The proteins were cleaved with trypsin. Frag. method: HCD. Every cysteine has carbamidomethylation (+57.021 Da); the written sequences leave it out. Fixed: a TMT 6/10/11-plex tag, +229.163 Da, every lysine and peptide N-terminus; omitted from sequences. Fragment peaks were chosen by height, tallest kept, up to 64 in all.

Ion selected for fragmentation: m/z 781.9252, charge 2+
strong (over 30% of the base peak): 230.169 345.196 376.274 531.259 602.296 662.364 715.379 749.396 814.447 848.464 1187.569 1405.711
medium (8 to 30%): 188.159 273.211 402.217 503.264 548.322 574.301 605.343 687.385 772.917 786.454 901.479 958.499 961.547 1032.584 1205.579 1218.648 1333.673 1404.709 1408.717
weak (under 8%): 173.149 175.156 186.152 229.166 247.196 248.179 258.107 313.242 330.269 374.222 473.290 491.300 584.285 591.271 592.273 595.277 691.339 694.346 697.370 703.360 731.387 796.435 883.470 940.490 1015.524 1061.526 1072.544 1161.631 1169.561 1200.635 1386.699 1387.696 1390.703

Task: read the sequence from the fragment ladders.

The uncharged mass of the precursor at m/z 781.9252 (2+) is 1561.836 Da.

y ladder (C-terminus first), start = water + proton (19.018):
y1 376.274: +357.256 = K(+229.16)
y2 491.300: +115.026 = D
y3 548.322: +57.022 = G
y4 605.343: +57.021 = G
y5 662.364: +57.021 = G
y6 749.396: +87.032 = S
y7 848.464: +99.068 = V
y8 961.547: +113.083 = L/I
y9 1032.584: +71.037 = A
y10 1161.631: +129.047 = E
y11 1218.648: +57.017 = G
Last y ion to whole peptide (MH+): 344.20 = D with the terminal +229.16

b ions in order from the N-terminus, measured from a proton (1.007):
b1 345.196: +344.189 = D with the terminal +229.16
b2 402.217: +57.021 = G
b3 531.259: +129.042 = E
b4 602.296: +71.037 = A
b5 715.379: +113.083 = L/I
b6 814.447: +99.068 = V
b7 901.479: +87.032 = S
b8 958.499: +57.020 = G
b9 1015.524: +57.025 = G
b10 1072.544: +57.020 = G
b11 1187.569: +115.025 = D
From the last b ion up to MH+ less water: 357.26 = K(+229.16)

For the matched peptide, DGEALVSGGGDK, the calculated mass is 1561.835 Da. The ladders do not distinguish L from I.

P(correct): 99%
What each peak is: 230.169: tag ion, 258.107: int. GEA, 345.196: b1, 374.222: a2, 376.274: y1, 402.217: b2, 473.290: y2-H2O, 491.300: y2, 503.264: a3, 531.259: b3, 548.322: y3, 574.301: a4, 584.285: b4-H2O, 602.296: b4, 605.343: y4, 662.364: y5, 687.385: a5, 697.370: b5-H2O, 715.379: b5, 731.387: y6-H2O, 749.396: y6, 772.917: prec-H2O^2+, 786.454: a6, 796.435: b6-H2O, 814.447: b6, 848.464: y7, 883.470: b7-H2O, 901.479: b7, 940.490: b8-H2O, 958.499: b8, 961.547: y8, 1015.524: b9, 1032.584: y9, 1072.544: b10, 1161.631: y10, 1169.561: b11-H2O, 1187.569: b11, 1200.635: y11-H2O, 1218.648: y11